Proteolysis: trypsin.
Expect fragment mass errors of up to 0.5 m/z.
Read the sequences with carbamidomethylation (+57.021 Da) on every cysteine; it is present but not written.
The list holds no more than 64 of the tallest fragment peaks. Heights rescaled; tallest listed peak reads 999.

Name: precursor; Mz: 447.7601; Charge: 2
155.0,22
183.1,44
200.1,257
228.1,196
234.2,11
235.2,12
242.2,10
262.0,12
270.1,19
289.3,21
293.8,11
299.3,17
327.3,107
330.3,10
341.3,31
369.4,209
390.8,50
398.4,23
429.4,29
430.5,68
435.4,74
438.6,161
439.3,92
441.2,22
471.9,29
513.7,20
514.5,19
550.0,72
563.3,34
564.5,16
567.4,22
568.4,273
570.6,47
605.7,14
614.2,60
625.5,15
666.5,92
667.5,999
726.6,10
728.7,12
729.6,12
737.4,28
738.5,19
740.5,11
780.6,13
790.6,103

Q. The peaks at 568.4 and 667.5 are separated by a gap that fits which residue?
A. They sit 99.1 apart, and that matches valine (V) (residue mass 99.1).

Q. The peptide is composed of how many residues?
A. Number of residues: 8.

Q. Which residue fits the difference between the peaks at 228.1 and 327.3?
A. Observed 99.2, residue mass 99.1, matched to valine (V).

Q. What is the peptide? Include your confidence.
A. NLVNIADK[+8.0142]
Match probability: 0.99

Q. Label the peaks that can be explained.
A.
| m/z | ion |
|---|---|
| 667.5 | y6 |
| 568.4 | y5 |
| 200.1 | a2 |
| 228.1 | b2 |
| 438.6 | prec-H2O 2+ |
| 327.3 | b3 |
| 390.8 | y7 2+ |
| 341.3 | y3 |
| 441.2 | b4 |
| 155.0 | y1 |
| 740.5 | b7 |

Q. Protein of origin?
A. Phosphoglycerate kinase (pgk, A6QF82), residues 212 to 219.